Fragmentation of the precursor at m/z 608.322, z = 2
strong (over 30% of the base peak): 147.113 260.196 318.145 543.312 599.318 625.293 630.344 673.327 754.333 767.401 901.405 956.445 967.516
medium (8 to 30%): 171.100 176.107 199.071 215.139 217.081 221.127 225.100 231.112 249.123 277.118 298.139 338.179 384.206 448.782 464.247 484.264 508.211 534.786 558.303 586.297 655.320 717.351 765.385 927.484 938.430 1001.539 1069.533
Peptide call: FTSLHSPADIK
Confidence: 99%
Calculated mass: 1214.6295 Da; Matched intensity: 65%; Bonds covered: 7 of 10; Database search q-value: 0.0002; Neutral mass: 1214.629 Da; Residues whose order the peaks leave open: S3-L4, P7-D9
Explained peaks:
y2: 260.196
b9: 956.445
y7: 767.401
y6: 630.344
precursor-H2O^2: 599.318
y1: 147.113
y5: 543.312
b6: 673.327
y9: 967.516
b3-H2O: 318.145
b5: 586.297
y9^2: 484.264
a2: 221.127
y10^2: 534.786
b9-H2O: 938.430
b2: 249.123
y7^2: 384.206
a5: 558.303
internal-SLH: 338.179
b10: 1069.533
b2-H2O: 231.112
b6-H2O: 655.320

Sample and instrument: Organism: Arabidopsis thaliana. Sample conditions: material: cell suspension culture; extract: GSrhino affinity purification, on-bead digest. Digestion of the proteins employed trypsin. Source instrument: Q Exactive.